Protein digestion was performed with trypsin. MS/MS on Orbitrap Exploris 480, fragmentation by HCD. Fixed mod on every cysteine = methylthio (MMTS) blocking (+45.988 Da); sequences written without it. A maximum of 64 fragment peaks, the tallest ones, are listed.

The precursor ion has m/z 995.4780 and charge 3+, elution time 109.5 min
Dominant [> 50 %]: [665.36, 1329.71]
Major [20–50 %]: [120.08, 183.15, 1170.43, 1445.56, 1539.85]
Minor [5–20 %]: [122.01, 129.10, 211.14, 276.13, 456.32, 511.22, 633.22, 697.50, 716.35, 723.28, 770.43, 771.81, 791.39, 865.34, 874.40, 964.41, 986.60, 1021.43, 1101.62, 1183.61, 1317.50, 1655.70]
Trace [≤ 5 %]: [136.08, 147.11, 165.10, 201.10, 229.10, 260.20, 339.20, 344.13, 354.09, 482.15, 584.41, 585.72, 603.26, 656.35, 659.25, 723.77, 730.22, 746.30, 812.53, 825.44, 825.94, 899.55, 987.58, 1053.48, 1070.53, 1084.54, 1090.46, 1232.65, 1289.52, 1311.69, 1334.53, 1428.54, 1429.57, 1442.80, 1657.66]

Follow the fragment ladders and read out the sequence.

The neutral mass of the precursor (m/z 995.4780, 3+) is 2983.412 Da.

Series: y; read from: C-terminus; start: water plus a proton (19.018):
y1 147.11: +128.09 = K
y2 260.20: +113.09 = L/I
y4 456.32: +196.12 = tentatively P + V, order unknown
y5 584.41: +128.09 = K
y6 697.50: +113.09 = L/I
y7 812.53: +115.03 = D
y8 899.55: +87.02 = S
y10 1101.62: +202.07 = tentatively A + M, or D + S, order unknown
y11 1232.65: +131.03 = M
y12 1329.71: +97.06 = P
y13 1442.80: +113.09 = L/I
y14 1539.85: +97.05 = P
Beyond the last y ion, up to the whole peptide (MH+): 1444.57 = a stretch of undetermined residues

The b series goes from the N-terminus, and its starting value is a proton (1.007):
b 603.26: +602.25 = a stretch of undetermined residues
b 716.35: +113.09 = L/I
b 865.34: +148.99 = C(+45.99)
b 964.41: +99.07 = V
b 1021.43: +57.02 = G
b 1170.43: +149.00 = C(+45.99)
b 1317.50: +147.07 = F
b 1445.56: +128.06 = Q
b 1655.70: +210.14 = tentatively L/I + P, order unknown

Partial sequence: <602.25>LCVGCFQPLPM<202.07>SDLK<196.12>LK. L = Leu or Ile.

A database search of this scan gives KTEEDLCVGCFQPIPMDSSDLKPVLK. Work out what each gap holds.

602.25: KTEED, 602.255 by calculation
202.07: DS, 202.059 by calculation
196.12: PV, 196.121 by calculation
The whole peptide comes to 2983.387 Da, against 2983.412 measured.

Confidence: 99%
Identified fragments:
- 1329.71: y12
- 665.36: y12++
- 1445.56: b12
- 120.08: immonium F
- 1170.43: b10
- 183.15: internal-PI-CO
- 1539.85: y14
- 964.41: b8
- 1317.50: b11
- 1021.43: b9
- 1655.70: b14
- 276.13: internal-FQ
- 456.32: y4
- 770.43: y14++
- 1101.62: y10
- 771.81: b13++
- 129.10: y1-H2O
- 865.34: b7
- 716.35: b6
- 511.22: b9++
- 723.28: b12++
- 697.50: y6
- 211.14: internal-PI
- 633.22: internal-PMDSSD
- 584.41: y5
- 1232.65: y11
- 585.72: b10++
- 659.25: b11++
- 1311.69: y12-H2O
- 147.11: y1
- 482.15: internal-GCFQ
- 344.13: internal-PMD
- 1442.80: y13
- 201.10: internal-PM-CO
- 260.20: y2
- 899.55: y8
- 656.35: y12-H2O++
- 825.94: y15-NH3++
- 354.09: internal-GCF
- 339.20: internal-QPI
- 603.26: b5
- 812.53: y7
- 825.44: y15-H2O++
- 229.10: internal-PM